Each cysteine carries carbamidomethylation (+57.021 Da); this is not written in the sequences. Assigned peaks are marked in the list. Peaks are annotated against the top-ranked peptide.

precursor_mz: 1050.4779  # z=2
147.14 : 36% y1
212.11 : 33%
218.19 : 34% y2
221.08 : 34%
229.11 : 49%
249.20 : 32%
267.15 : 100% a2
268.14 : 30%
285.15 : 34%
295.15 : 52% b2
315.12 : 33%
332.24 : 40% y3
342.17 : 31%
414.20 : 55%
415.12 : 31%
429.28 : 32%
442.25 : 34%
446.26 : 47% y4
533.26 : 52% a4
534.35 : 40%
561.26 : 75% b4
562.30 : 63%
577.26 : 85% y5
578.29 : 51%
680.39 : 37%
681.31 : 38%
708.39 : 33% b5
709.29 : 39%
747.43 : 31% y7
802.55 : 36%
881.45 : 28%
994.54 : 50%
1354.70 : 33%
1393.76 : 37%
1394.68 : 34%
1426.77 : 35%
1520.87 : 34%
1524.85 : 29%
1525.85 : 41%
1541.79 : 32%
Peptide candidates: {"FFEHFGDLSSADAVMNNAK": "99%"}
Chemical formula: C93H134N24O30S | Intensity explained: 35% | Precursor neutral mass: 2098.941 Da | Residues whose order the peaks leave open: E3-H4, G6-D12, A13-V14

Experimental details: The sample was digested using trypsin. Tandem mass spectra were obtained by HCD. Fragment tolerance: 0.5 m/z.